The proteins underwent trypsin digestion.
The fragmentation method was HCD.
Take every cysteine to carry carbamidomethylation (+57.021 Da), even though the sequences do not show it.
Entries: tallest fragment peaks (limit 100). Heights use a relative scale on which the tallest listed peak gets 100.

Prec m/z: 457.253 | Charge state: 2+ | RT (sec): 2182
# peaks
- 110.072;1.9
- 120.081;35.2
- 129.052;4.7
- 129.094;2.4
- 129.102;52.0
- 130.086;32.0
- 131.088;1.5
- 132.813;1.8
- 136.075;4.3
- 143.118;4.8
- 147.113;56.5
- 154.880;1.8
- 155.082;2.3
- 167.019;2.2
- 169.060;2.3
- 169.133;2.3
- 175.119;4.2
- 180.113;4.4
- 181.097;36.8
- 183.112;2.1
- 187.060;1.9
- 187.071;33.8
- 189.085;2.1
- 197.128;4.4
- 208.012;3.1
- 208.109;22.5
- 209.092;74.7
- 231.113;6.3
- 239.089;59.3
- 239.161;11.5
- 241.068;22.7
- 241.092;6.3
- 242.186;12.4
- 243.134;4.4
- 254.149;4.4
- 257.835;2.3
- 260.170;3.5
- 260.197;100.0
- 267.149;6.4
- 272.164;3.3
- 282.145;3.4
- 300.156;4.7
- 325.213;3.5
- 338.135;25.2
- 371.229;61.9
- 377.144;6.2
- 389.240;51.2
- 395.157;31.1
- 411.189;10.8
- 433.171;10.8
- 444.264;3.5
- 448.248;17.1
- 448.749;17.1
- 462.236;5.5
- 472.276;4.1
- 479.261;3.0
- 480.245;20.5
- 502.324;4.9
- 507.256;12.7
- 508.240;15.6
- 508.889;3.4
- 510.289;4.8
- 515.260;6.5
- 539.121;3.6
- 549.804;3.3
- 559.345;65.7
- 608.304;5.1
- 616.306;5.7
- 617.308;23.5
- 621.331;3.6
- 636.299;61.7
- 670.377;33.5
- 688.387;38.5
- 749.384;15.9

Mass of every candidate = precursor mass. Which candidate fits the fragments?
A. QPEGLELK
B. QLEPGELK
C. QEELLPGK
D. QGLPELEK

It's A: QPEGLELK. The b and y ions that match come to 6 for A, 4 for B, 1 for C and 2 for D.

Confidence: 99%
Assignments: 147.113 -> y1+, 260.197 -> y2+, 389.240 -> y3+, 502.324 -> y4+, 559.345 -> y5+, 688.387 -> y6+, 129.102 -> y1-H2O+, 130.086 -> y1-NH3+, 242.186 -> y2-H2O+, 371.229 -> y3-H2O+, 670.377 -> y6-H2O+, 208.109 -> b2-H2O+, 209.092 -> b2-NH3+, 338.135 -> b3-NH3+, 395.157 -> b4-NH3+, 507.256 -> b5-H2O+, 508.240 -> b5-NH3+, 636.299 -> b6-H2O+, 749.384 -> b7-H2O+, 448.248 -> precursor-H2O++, 169.060 -> int. EG-H2O, 187.071 -> int. EG, 243.134 -> int. LE, 282.145 -> int. EGL-H2O, 300.156 -> int. EGL, 131.088 -> y1-NH3+ iso1, 448.749 -> precursor-H2O++ iso1